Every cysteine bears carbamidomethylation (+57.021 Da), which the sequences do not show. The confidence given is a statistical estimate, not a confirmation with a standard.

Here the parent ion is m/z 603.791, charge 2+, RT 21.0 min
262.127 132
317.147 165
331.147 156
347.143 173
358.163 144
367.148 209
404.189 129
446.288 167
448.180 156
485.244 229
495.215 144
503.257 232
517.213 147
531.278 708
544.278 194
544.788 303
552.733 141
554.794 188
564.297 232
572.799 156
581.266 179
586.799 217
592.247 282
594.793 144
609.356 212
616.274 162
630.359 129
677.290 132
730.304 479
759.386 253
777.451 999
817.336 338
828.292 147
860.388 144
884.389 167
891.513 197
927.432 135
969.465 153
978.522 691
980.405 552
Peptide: GGSVM(ox)EVSTAPR - highly likely, 90%
Explained intensity: 9%
Bond coverage: 3 of 11
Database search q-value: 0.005
Protein match: Protein-export membrane protein SecF (secF, A0A0H3C9F6)
Residues whose order the peaks leave open: G1-S3, V4-M5, V7-R12
Annotation:
ion	m/z
b5	448.180
y9(2+)	503.257
parent-18(2+)	594.793
y6	630.359
y7	759.386

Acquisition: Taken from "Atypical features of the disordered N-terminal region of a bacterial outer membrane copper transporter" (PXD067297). This one is from Caulobacter vibrioides NA1000. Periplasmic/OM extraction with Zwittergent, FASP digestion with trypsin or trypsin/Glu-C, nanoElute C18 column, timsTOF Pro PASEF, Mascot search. Experimental condition: strain: NA1000; medium: PYE. Enzymatic digestion was performed using trypsin. The data come from timsTOF Pro.